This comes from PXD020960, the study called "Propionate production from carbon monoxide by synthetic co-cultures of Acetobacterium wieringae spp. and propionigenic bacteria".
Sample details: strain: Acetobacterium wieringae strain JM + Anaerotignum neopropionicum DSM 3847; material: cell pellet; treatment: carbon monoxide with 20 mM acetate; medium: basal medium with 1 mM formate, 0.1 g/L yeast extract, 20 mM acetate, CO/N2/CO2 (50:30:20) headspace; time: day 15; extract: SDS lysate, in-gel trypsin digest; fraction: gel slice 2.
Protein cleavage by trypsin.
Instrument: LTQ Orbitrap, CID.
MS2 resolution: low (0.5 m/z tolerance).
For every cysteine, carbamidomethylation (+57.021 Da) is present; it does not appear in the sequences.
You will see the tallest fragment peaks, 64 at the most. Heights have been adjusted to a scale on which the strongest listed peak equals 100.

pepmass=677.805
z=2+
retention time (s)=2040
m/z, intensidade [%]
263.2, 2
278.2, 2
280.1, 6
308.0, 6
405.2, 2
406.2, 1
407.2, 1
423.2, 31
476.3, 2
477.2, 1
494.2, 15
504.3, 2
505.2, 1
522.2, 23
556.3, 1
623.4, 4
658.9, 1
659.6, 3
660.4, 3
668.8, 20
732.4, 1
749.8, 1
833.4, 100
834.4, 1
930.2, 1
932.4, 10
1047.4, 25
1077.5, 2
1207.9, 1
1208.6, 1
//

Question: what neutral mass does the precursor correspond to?
Neutral mass = 2 × (m/z − 1.00728) = 1353.595 Da.

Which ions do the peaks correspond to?
278.2 (y2), 407.2 (y3), 623.4 (y5), 833.4 (y7), 932.4 (y8), 1047.4 (y9), 308.0 (b2), 423.2 (b3), 732.4 (b6), 1077.5 (b9), 280.1 (a2), 494.2 (a4), 522.2 (y4 or b4), 668.8 (precursor-H2O++), 834.4 (y7 isotope)

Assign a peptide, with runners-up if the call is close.
CFDVPITDEMK
Assignment confidence: 0.99

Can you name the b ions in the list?
b2, b3, b6 and b9.

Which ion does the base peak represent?
mz=833.4; ion=y7; description=the last 7 residues (PITDEMK), charge 1+